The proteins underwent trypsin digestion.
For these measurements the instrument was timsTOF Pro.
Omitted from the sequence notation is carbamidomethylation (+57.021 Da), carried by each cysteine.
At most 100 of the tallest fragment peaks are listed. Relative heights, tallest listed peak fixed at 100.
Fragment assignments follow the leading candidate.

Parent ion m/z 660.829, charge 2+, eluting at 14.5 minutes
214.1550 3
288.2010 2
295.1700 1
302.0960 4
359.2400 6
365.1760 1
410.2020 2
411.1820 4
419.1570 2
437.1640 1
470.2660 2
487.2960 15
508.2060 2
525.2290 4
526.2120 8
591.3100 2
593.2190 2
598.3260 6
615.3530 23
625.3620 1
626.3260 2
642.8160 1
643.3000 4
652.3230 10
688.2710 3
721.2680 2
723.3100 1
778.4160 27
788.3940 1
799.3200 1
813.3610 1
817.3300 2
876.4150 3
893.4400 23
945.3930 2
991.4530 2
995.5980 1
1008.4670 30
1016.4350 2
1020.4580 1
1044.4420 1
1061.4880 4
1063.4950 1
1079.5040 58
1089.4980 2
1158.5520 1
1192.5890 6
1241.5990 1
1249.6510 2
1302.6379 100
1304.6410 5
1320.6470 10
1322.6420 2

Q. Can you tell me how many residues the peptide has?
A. Residues: 11.

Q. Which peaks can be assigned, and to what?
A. 288.2010 = y_2+, 359.2400 = y_3+, 487.2960 = y_4+, 615.3530 = y_5+, 778.4160 = y_6+, 893.4400 = y_7+, 1008.4670 = y_8+, 1079.5040 = y_9+, 1192.5890 = y_10+, 470.2660 = y_4-NH3+, 598.3260 = y_5-NH3+, 876.4150 = y_7-NH3+, 1061.4880 = y_9-H2O+, 410.2020 = b_4-H2O+, 411.1820 = b_4-NH3+, 525.2290 = b_5-H2O+, 526.2120 = b_5-NH3+, 817.3300 = b_7-NH3+, 945.3930 = b_8-NH3+, 214.1550 = a_2+, 1320.6470 = prec+, 302.0960 = internal-ADD

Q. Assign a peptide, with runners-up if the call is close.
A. QIADDYQQALR
Probability correct: 0.99

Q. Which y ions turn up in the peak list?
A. y2, y3, y4, y5, y6, y7, y8, y9 and y10.

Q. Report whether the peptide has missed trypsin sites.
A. No.

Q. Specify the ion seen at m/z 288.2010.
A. The signal at m/z 288.2010 is annotated y_2+: the last 2 residues (LR), charge 1+.